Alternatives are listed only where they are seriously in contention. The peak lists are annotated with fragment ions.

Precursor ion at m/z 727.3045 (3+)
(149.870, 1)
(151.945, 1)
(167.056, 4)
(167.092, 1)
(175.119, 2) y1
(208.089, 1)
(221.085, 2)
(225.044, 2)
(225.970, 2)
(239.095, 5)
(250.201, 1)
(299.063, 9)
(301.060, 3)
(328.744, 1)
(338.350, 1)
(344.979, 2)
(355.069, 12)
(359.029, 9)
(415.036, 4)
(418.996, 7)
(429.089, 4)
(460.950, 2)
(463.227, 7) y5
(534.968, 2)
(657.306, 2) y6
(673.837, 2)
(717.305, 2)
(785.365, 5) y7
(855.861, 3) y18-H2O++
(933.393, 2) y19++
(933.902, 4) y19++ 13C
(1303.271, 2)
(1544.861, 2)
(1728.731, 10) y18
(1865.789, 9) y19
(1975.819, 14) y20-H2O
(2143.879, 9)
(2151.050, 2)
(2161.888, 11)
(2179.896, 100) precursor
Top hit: GEQHGSSSGSSSSYGQH[Carbamidomethyl]GSGSR (35%)
Neutral mass: 2178.892 Da

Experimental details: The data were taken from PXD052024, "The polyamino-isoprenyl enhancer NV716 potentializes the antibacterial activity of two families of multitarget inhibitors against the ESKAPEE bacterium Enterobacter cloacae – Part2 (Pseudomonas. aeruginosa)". Origin (species): Pseudomonas aeruginosa BWHPSA046. Sample details: strain: PAO1; material: total cell lysate; extract: streptavidin enrichment of desthiobiotin-clicked proteins. Protein digestion was performed with trypsin. The peptides were measured on Q Exactive Plus. Processing: isotope clusters collapsed and converted to charge 1; other peaks left as measured.